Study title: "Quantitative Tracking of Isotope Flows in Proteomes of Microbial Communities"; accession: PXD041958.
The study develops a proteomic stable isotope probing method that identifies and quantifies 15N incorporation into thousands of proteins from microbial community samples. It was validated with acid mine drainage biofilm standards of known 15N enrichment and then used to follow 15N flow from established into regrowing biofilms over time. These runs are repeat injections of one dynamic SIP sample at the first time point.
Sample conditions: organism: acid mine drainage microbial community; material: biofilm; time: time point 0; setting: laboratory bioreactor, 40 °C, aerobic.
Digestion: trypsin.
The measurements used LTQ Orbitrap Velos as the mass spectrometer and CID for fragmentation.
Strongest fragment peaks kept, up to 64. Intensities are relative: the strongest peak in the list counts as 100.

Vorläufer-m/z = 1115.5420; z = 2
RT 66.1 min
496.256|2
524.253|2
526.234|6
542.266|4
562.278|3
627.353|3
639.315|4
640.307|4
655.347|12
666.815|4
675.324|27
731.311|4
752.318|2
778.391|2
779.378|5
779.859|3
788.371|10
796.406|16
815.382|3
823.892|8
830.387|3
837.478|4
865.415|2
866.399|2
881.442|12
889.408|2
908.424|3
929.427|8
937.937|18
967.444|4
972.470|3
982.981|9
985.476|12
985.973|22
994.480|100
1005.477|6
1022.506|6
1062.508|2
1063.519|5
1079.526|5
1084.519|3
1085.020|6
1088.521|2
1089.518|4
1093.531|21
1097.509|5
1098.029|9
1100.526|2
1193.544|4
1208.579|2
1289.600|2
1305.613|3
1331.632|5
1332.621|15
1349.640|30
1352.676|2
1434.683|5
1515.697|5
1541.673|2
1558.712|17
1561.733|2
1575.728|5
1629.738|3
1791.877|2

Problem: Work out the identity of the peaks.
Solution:
  796.406 y6
  1022.506 y8
  562.278 y9++
  1349.640 y11
  675.324 y11++
  1575.728 y13
  788.371 y13++
  823.892 y14++
  889.408 y15++
  937.937 y16++
  994.480 y17++
  655.347 b6
  881.442 b8
  1208.579 b11
  1434.683 b13
  778.391 y6-H2O
  779.378 y6-NH3
  908.424 y7-NH3
  1005.477 y8-NH3
  1331.632 y11-H2O
  1332.621 y11-NH3
  666.815 y11-NH3++
  1558.712 y13-NH3
  779.859 y13-NH3++
  1629.738 y14-NH3
  815.382 y14-NH3++
  929.427 y16-NH3++
  985.476 y17-H2O++
  985.973 y17-NH3++
  1089.518 b10-H2O
  627.353 a6
  526.234 internal PMAPE

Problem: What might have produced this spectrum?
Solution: LELPMAPEPETPESNRYTR
Confidence: 99%

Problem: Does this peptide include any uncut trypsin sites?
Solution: Yes, 1: after R16.

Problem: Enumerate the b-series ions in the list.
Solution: b6, b8, b11 and b13.

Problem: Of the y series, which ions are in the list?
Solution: y6, y8, y9, y11, y13, y14, y15, y16 and y17.

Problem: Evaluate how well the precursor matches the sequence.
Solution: Compared with the calculated m/z (1115.5441), the error amounts to -1.9 ppm.